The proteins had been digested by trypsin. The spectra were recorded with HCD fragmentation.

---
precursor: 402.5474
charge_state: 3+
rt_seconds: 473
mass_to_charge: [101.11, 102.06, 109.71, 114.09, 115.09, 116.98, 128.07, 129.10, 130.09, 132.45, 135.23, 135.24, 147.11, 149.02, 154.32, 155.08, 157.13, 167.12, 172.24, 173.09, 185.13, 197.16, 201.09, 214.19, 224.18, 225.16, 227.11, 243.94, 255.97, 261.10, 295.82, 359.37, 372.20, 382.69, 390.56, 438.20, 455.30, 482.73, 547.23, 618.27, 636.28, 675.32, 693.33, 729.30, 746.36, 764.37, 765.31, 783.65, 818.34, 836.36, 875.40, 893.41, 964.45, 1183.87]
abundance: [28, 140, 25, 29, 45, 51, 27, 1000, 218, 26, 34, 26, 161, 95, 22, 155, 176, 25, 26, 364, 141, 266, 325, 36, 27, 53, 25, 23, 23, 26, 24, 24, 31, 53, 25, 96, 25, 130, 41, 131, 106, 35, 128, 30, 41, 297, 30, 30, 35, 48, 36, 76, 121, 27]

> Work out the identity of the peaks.
y1 +K 147.11, y6 693.33, y7 +A 764.37, y7++ 382.69, y8 +E 893.41, y9 +A 964.45, y9++ 482.73, y1-H2O 129.10, y1-NH3 130.09, y6-H2O 675.32, y7-H2O 746.36, y8-H2O 875.40, y8-H2O++ 438.20, b2-H2O 224.18, b2-NH3 225.16, a1 101.11, a2 214.19, internal AGSR 372.20, imm(E) 102.06

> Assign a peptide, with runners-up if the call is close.
KIAEAGSRMDK
Match confidence: very high

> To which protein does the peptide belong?
Catenin alpha-1 (Ctnna1, P26231), residues 748 to 758 (other genes whose proteins hold it: 1).

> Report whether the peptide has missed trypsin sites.
Missed sites: 2, after K1 and R8.

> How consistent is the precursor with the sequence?
-2.5 ppm, based on a calculated m/z of 402.5484.

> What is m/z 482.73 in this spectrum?
mz=482.73; ion=y9++; description=the last 9 residues (AEAGSRMDK), charge 2+